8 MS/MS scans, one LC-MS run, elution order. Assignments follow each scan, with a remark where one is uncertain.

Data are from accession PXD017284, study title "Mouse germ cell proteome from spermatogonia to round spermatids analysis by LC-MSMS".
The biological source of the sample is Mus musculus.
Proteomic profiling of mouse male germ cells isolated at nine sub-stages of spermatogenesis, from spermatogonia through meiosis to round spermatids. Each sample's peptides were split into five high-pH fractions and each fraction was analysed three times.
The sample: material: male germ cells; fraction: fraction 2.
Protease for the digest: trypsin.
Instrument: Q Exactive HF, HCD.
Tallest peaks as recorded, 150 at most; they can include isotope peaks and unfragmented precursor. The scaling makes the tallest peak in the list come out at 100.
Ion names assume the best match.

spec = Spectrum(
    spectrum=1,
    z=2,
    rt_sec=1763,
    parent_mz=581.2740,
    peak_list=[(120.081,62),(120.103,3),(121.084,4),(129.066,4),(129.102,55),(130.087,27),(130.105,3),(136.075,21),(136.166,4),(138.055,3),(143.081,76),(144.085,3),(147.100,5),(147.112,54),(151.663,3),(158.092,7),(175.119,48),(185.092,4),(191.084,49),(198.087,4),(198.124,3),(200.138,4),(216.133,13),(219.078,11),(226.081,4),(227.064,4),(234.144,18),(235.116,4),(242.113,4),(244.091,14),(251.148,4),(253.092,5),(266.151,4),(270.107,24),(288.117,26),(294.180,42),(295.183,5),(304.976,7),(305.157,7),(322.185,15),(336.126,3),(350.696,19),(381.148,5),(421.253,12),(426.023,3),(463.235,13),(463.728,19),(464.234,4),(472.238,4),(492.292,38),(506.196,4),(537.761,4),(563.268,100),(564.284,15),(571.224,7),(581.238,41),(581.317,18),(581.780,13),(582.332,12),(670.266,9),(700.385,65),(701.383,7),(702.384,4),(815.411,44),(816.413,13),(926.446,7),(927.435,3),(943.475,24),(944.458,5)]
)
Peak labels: y(1) (175.119), y(2) (322.185), y(3) (421.253), y(4) (492.292), y(6) (700.385), y(6)++ (350.696), y(7) (815.411), y(8) (943.475), y(8)++ (472.238), y(9)++ (537.761), b(2) (219.078), b(6) (670.266), y(1)-NH3 (158.092), y(2)-NH3 (305.157), y(8)-NH3 (926.446), y(8)-NH3++ (463.728), a(2) (191.084), int AA (143.081), int QN(deam) (244.091), int N(deam)H (253.092), int QN(deam)H (381.148), imm. F (120.081), imm. F isotope (121.084), int AA isotope (144.085), y(8)-NH3++ isotope (464.234), y(6) isotope (701.383), y(6) 2nd isotope (702.384), y(7) isotope (816.413)
Peptide call: SMQN(deam)HAAVFR
Confidence in the match: 99%
Other possibilities: none close
Calculated mass: 1160.5397 Da
Explained intensity: 49%
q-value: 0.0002
Neutral mass: 1160.533 Da

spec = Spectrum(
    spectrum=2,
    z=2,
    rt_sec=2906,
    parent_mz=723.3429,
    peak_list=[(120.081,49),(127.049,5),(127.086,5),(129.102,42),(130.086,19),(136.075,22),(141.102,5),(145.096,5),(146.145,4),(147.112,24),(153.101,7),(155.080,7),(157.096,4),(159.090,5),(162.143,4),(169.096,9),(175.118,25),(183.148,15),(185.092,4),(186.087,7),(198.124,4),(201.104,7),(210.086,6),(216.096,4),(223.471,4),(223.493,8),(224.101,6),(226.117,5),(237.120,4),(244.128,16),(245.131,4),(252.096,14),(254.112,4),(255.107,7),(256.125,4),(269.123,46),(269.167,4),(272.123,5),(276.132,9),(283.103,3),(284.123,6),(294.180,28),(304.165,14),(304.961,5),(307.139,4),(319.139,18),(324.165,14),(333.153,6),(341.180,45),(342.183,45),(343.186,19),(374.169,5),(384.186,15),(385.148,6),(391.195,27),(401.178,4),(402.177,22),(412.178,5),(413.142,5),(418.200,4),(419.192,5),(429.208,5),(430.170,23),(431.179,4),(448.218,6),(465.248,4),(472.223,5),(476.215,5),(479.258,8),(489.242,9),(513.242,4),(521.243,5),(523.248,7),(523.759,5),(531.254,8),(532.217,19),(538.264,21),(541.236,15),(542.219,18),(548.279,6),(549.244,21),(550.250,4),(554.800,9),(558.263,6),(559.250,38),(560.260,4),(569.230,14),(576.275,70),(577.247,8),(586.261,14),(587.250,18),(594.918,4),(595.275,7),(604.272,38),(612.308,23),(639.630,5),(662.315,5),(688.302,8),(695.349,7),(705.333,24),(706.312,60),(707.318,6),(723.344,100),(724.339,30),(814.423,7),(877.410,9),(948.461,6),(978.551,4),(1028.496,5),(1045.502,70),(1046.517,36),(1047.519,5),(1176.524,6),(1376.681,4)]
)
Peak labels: y(1) (175.118), y(4) (418.200), y(5) (549.244), y(6) (662.315), y(8) (877.410), y(9) (948.461), y(10) (1045.502), y(10)++ (523.248), y(11) (1176.524), b(3) (269.123), y(4)-NH3 (401.178), y(5)-NH3 (532.217), y(10)-NH3 (1028.496), b(3)-NH3 (252.096), y(5) isotope (550.250)
Peptide call: NGPMPATNLMAGDR with an M+1 precursor
Confidence in the match: 85%
Other possibilities: another sequence or form 15%
Calculated mass: 1443.6599 Da
Explained intensity: 15%
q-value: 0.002
Neutral mass: 1444.671 Da (M+1 peak)

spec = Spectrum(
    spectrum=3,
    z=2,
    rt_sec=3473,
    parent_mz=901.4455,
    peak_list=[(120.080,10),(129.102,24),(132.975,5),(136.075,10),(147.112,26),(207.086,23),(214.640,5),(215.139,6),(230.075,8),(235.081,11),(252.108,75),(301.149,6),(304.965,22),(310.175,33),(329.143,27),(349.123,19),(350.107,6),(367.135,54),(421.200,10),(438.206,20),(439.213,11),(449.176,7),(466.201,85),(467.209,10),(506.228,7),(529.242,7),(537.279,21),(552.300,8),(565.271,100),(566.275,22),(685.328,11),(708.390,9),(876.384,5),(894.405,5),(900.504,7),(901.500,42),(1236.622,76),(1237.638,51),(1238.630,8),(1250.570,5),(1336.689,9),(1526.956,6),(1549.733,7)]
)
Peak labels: y(1) (147.112), y(2) (310.175), y(4) (552.300), y(6) (708.390), y(11) (1236.622), b(2) (252.108), b(3) (367.135), b(4) (466.201), b(5) (565.271), b(8) (894.405), y(1)-H2O (129.102), b(2)-NH3 (235.081), b(3)-H2O (349.123), b(3)-NH3 (350.107), b(4)-NH3 (449.176), a(4) (438.206), a(5) (537.279), int ND (230.075), int NDV (329.143), int PTMAQ (529.242), imm. Y (136.075), a(4) isotope (439.213), b(5) isotope (566.275)
Peptide call: HNDVVPTMAQGVIEYK with an M+1 precursor
Confidence in the match: 95%
Other possibilities: HNDVVPTMAQGVLEYK with an M+1 precursor 5%
Leucine and isoleucine cannot be told apart here.
Calculated mass: 1799.8876 Da
Explained intensity: 72%
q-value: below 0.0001
Neutral mass: 1800.876 Da (M+1 peak)

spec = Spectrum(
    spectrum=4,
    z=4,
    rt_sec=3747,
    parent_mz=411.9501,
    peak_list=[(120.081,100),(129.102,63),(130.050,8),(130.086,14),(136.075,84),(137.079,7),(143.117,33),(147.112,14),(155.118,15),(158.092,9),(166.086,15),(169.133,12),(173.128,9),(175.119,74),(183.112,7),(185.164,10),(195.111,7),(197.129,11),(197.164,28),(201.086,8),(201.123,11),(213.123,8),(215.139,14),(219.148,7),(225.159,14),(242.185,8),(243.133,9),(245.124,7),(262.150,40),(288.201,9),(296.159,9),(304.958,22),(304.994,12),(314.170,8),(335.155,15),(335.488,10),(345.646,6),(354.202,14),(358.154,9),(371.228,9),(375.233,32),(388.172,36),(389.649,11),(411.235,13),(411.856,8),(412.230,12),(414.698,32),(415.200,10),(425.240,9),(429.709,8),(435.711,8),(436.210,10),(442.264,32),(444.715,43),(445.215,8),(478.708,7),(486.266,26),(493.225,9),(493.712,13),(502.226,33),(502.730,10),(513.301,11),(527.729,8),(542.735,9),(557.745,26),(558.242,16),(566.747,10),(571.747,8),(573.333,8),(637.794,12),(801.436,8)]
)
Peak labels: nothing assigned
Peptide call: unknown
Neutral mass: 1643.771 Da

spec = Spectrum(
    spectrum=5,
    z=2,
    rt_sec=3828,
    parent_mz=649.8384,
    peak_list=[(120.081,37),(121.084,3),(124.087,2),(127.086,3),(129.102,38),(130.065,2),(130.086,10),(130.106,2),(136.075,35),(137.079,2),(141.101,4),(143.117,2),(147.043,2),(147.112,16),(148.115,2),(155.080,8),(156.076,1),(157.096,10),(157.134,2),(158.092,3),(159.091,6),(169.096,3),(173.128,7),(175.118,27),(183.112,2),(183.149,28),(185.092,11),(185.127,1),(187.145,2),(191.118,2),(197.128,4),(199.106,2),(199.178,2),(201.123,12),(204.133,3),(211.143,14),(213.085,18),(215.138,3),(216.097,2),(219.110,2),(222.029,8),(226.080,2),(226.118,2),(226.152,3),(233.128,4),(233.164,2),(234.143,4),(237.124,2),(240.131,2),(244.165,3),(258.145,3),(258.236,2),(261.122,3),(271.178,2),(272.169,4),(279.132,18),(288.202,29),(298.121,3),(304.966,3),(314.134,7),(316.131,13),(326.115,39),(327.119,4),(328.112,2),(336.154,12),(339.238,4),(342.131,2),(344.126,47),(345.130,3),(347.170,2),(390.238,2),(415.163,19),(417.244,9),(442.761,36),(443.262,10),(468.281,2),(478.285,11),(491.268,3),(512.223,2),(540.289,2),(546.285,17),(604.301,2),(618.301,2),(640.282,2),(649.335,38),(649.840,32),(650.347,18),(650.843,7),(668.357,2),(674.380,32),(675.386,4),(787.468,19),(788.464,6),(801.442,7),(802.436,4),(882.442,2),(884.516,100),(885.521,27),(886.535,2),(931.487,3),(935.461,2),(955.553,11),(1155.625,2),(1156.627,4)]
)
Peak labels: y(1) (175.118), y(2) (288.202), y(3) (417.244), y(4) (546.285), y(5) (674.380), y(6) (787.468), y(7) (884.516), y(7)++ (442.761), y(8) (955.553), y(8)++ (478.285), b(3) (344.126), b(4) (415.163), b(8) (882.442), y(1)-NH3 (158.092), y(2)-NH3 (271.178), b(3)-H2O (326.115), a(3) (316.131), precursor++ (649.840), int AP-CO (141.101), int LA-CO (157.134), int AP (169.096), int SL-CO (173.128), int SL-H2O (183.112), int PL-CO (183.149), int LA (185.127), int SL (201.123), int PL (211.143), int KE-H2O (240.131), int KE (258.145), int PLK (339.238), int PLKE (468.281), b(3)-H2O isotope (327.119), b(3) isotope (345.130), y(7)++ isotope (443.262), precursor++ isotope (650.347), precursor++ 2nd isotope (650.843), y(5) isotope (675.386), y(6) isotope (788.464), y(7) isotope (885.521)
Peptide call: C(pyrocam)SLAPLKEELR
Confidence in the match: 70%
Other possibilities: another sequence or form 30%
Neutral mass: 1297.662 Da

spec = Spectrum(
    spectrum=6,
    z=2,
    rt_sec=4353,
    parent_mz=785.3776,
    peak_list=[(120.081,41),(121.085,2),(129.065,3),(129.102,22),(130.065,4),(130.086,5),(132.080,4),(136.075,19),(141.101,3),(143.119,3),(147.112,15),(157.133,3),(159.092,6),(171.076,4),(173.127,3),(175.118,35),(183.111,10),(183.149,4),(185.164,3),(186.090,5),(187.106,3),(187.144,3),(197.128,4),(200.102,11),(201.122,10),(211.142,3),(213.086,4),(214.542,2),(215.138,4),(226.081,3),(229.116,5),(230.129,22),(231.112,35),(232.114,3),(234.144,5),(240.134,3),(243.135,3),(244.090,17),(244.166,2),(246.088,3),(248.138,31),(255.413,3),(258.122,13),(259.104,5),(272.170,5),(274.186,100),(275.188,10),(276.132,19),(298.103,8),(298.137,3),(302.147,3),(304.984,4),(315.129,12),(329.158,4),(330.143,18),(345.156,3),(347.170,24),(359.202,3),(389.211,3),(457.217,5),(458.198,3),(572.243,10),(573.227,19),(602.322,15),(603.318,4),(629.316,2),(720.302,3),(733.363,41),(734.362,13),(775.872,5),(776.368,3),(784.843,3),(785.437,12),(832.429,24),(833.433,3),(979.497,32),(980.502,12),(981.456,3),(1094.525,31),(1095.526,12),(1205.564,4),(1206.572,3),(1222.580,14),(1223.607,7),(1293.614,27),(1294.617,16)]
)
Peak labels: y(1) (175.118), y(2) (274.186), y(3) (389.211), y(5) (602.322), y(6) (733.363), y(7) (832.429), y(8) (979.497), y(9) (1094.525), y(10) (1222.580), y(11) (1293.614), b(2) (276.132), b(3) (347.170), y(10)-NH3 (1205.564), b(2)-H2O (258.122), b(2)-NH3 (259.104), b(3)-H2O (329.158), b(3)-NH3 (330.143), b(4)-H2O (457.217), b(4)-NH3 (458.198), b(5)-H2O (572.243), b(5)-NH3 (573.227), b(6)-NH3 (720.302), a(2) (248.138), precursor-H2O++ (775.872), int AQ (200.102), int QD (244.090), int MN (246.088), int AQD (315.129), int VMN (345.156), imm. F (120.081), imm. F isotope (121.085), y(2) isotope (275.188), y(6) isotope (734.362), precursor-H2O++ isotope (776.368), y(7) isotope (833.433), y(8) isotope (980.502), y(9) isotope (1095.526), y(10)-NH3 isotope (1206.572), y(11) isotope (1294.617)
Peptide call: QFAQDFVMNVDVR with an M+1 precursor
Confidence in the match: 99%
Other possibilities: none close
Calculated mass: 1567.7453 Da
Explained intensity: 69%
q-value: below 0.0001
Neutral mass: 1568.741 Da (M+1 peak)

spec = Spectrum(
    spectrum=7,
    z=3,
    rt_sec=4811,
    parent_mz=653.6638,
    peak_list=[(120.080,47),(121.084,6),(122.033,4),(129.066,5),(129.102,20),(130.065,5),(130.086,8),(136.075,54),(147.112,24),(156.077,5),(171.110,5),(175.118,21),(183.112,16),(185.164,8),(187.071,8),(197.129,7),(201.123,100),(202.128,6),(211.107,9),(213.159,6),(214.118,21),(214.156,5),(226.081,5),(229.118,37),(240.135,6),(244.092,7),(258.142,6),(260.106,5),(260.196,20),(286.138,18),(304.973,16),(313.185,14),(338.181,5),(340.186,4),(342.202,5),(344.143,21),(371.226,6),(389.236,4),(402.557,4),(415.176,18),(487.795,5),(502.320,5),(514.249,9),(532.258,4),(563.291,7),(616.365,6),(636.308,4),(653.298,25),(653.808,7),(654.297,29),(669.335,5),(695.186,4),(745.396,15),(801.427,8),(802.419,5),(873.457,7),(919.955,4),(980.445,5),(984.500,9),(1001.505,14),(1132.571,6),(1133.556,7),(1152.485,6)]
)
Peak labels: y(1) (147.112), y(2) (260.196), y(3) (389.236), y(4) (502.320), y(5) (616.365), y(6) (745.396), y(7) (873.457), y(8) (1001.505), y(9) (1132.571), b(2) (229.118), b(3) (344.143), b(4) (415.176), b(5) (514.249), y(1)-H2O (129.102), y(1)-NH3 (130.086), y(3)-H2O (371.226), y(8)-NH3 (984.500), b(2)-H2O (211.107), a(2) (201.123), int AV (171.110), int DA (187.071), int VN (214.118), int EN-H2O (226.081), int EN (244.092), int MQ (260.106), int DAV (286.138), int VVN (313.185), a(2) isotope (202.128)
Peptide call: DLDAVVNVMQQENLELK with an M+1 precursor
Confidence in the match: 95%
Other possibilities: none close
Calculated mass: 1956.9826 Da
Explained intensity: 54%
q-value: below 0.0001
Neutral mass: 1957.970 Da (M+1 peak)

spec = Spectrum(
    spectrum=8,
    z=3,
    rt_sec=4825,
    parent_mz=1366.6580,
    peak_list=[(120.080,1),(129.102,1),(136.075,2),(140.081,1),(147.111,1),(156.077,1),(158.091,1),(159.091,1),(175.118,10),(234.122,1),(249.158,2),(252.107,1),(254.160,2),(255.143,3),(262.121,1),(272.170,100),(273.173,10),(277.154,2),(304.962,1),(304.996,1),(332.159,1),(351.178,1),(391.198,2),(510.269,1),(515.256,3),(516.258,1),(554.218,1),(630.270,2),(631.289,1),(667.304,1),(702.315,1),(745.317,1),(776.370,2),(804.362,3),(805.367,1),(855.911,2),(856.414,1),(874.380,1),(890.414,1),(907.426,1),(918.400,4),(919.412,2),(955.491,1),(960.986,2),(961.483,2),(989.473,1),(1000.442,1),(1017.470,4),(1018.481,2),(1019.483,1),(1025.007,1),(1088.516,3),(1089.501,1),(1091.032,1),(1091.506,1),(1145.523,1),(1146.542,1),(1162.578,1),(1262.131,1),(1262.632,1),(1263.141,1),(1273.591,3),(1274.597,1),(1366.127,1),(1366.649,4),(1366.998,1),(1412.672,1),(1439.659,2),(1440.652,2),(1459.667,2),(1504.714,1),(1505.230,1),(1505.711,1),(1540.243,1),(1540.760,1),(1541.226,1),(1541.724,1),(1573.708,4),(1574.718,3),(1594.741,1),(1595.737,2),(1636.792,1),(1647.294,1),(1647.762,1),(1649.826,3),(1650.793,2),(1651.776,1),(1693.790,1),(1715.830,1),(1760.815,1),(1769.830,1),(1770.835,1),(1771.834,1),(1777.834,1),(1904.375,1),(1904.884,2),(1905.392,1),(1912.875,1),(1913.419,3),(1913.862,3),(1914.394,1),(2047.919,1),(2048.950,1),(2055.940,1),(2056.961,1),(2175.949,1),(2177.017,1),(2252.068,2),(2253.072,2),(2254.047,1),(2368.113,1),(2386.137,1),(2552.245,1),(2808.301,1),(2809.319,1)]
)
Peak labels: y(1) (175.118), y(2) (272.170), y(4) (515.256), y(5) (630.270), y(6) (745.317), y(14)++ (855.911), y(16)++ (960.986), y(17)++ (1025.007), y(21)++ (1262.131), y(25)++ (1504.714), y(26)++ (1540.243), b(2) (277.154), b(3) (391.198), b(5) (667.304), b(6) (804.362), b(7) (918.400), b(8) (1017.470), b(9) (1088.516), b(10) (1145.523), b(11) (1273.591), b(12) (1459.667), b(13) (1573.708), b(15) (1769.830), b(17) (2047.919), b(20) (2386.137), b(32)++ (1912.875), y(1)-NH3 (158.091), y(2)-H2O (254.160), y(2)-NH3 (255.143), y(13)-H2O (1595.737), y(14)-NH3 (1693.790), b(8)-NH3 (1000.442), b(20)-H2O (2368.113), b(32)-NH3++ (1904.375), a(2) (249.158), a(6) (776.370), a(7) (890.414), a(8) (989.473), int HN (252.107), int HNV (351.178), imm. F (120.080), imm. Y (136.075), imm. W (159.091), y(2) isotope (273.173), y(4) isotope (516.258), b(6) isotope (805.367), y(14)++ isotope (856.414), y(16)++ isotope (961.483), b(8) isotope (1018.481), b(8) 2nd isotope (1019.483), y(21)++ isotope (1262.632), y(21)++ 2nd isotope (1263.141), b(11) isotope (1274.597), b(13) isotope (1574.718), b(15) isotope (1770.835), b(15) 2nd isotope (1771.834), b(32)-NH3++ isotope (1904.884), b(32)-NH3++ 2nd isotope (1905.392)
Peptide call: YINFEHNVAGQWNPVFMQPLPEEEIVIRDDQDPR with an M+2 precursor
Confidence in the match: 90%
Other possibilities: none close
Calculated mass: 4094.9585 Da
Explained intensity: 78%
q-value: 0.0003
Neutral mass: 4096.952 Da (M+2 peak)